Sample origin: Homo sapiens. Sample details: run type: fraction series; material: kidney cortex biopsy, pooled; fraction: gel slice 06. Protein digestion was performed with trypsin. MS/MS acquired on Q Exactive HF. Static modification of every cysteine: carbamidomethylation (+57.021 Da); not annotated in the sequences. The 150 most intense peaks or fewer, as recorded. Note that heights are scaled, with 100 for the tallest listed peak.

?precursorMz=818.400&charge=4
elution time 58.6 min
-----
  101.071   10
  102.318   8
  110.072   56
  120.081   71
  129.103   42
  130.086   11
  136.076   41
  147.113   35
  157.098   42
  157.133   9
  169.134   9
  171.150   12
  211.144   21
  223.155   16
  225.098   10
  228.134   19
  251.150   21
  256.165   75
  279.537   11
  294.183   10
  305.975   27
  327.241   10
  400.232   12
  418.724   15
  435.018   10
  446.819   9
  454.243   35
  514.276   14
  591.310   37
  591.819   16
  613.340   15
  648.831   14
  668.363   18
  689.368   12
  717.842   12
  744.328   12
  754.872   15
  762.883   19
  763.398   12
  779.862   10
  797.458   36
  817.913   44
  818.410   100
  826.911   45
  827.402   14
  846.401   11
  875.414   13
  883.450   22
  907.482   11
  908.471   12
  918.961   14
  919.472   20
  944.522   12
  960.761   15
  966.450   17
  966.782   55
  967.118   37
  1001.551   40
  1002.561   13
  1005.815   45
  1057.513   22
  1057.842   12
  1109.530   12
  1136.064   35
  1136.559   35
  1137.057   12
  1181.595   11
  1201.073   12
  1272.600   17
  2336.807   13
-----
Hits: {"VGVVQ[Deamidated]YSHEGTFEAIQLDDERIDSLSSFK": "possible", "VGVVQYSHEGTFEAIQLDDERIDSLSSFK as its M+1 isotope": "unlikely"}
A deamidated peptide is hard to tell from a heavier isotope of the unmodified one.
Source protein: Collagen alpha-2(VI) chain (COL6A2, P12110); Taxon: Homo sapiens; Measured neutral mass: 3269.571 Da
Identified fragments for the leading candidate:
101.071  imm. Q
110.072  imm. H
120.081  imm. F
129.103  a2
130.086  y1-NH3
136.076  imm. Y
147.113  y1
157.098  b2
225.098  int(SH)
256.165  b3
294.183  y2
591.310  y10++
648.831  y11++
668.363  y6
717.842  b13++
762.883  y13++
826.911  y14++
846.401  y22+++
875.414  y23+++
883.450  y15++
918.961  y16++
1005.815  y26+++
1057.513  b10
1136.064  y20++
1136.559  y20++ M+1
1137.057  y20++ M+2
1181.595  y10